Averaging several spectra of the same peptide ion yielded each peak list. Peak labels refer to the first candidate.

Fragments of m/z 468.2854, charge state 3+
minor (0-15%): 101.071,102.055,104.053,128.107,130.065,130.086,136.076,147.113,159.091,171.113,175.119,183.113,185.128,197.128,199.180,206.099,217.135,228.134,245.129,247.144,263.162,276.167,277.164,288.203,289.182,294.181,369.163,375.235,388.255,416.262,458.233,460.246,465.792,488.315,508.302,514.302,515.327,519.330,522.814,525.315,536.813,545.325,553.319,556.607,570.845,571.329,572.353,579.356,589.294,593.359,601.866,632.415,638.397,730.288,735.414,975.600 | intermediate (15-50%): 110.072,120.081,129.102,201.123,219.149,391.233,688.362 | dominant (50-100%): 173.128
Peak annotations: 147.113 y(1)+ +K; 289.182 y(3)+ +AA; 388.255 y(4)+ +V; 525.315 y(5)+ +H; 263.162 y(5)++; 638.397 y(6)+ +L; 276.167 b(5)++; 508.302 b(9)++; 593.359 b(11)++ +VA; 129.102 y(1)-H2O+; 130.086 y(1)-NH3+; 201.123 y(2)-NH3+; 197.128 a(2)+; 110.072 Imm-H
Match: E(pyro)IKPTTILHVAAK - secure
Theoretical neutral mass: 1401.8344 Da
Intensity explained: 22%
Cleavages seen: 7 of 12
Protein: Inorganic triphosphatase (ygiF, P30871)
Position in protein: 206-218
Species: Escherichia coli
Stretches of unproven order: E1-T5, T6-I7

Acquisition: Sample: Escherichia coli. Fragmentation | HCD.